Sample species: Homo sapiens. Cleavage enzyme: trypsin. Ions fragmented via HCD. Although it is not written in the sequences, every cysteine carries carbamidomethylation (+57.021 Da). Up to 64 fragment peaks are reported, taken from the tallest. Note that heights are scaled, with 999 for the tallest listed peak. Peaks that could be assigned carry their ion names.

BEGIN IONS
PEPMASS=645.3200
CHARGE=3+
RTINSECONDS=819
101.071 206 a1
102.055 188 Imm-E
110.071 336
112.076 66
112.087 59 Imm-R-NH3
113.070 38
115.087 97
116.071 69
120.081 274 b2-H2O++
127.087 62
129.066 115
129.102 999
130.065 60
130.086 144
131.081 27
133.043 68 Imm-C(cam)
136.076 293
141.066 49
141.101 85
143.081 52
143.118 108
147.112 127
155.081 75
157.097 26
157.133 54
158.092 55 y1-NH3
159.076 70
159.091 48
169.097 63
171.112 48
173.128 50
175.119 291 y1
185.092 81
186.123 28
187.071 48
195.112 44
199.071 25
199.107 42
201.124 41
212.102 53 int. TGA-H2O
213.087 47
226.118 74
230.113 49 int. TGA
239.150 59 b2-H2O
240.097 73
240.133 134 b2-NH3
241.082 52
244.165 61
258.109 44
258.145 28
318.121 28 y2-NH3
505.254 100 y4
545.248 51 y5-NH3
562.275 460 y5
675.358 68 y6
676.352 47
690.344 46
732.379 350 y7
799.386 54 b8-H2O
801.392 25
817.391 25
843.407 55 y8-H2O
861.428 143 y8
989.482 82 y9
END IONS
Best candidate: QKTTETGAQQEGIGGLCR
Probability: 0.90
Other possibilities: none close
Mods: only the fixed ones
Molecular formula: C77H132N26O30S
Theoretical neutral mass: 1932.9323 Da
Precursor error: +3.0 ppm
Bond coverage: 7 of 17
Source protein: Linker for activation of T-cells family member 2 (LAT2, Q9GZY6)
Location: 144-161